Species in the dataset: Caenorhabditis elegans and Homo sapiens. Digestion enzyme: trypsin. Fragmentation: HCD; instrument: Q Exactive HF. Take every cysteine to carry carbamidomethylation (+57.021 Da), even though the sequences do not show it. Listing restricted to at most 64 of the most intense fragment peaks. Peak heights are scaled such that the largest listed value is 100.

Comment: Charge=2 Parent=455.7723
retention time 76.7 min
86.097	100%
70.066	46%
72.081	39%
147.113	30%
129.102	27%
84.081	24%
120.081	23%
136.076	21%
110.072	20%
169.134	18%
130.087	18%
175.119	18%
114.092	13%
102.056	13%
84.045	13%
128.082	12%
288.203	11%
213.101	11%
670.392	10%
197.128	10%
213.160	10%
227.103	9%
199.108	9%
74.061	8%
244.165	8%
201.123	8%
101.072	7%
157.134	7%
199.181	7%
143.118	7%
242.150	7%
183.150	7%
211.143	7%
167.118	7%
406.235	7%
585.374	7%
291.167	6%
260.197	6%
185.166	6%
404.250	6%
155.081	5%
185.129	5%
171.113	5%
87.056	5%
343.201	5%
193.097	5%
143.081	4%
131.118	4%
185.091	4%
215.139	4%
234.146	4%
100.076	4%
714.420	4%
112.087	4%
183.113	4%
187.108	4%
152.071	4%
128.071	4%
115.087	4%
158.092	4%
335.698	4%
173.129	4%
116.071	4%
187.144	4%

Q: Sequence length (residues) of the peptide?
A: The peptide has 8 residues.

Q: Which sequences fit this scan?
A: VPELLSPR
How sure: 0.95

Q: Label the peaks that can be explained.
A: 70.066 [immonium P]; 72.081 [immonium V]; 84.045 [immonium E-H2O]; 86.097 [immonium L/I]; 102.056 [immonium E]; 112.087 [immonium R-NH3]; 158.092 [y1-NH3]; 169.134 [a2]; 175.119 [y1]; 197.128 [b2]; 406.235 [y7²⁺]; 585.374 [y5]; 714.420 [y6]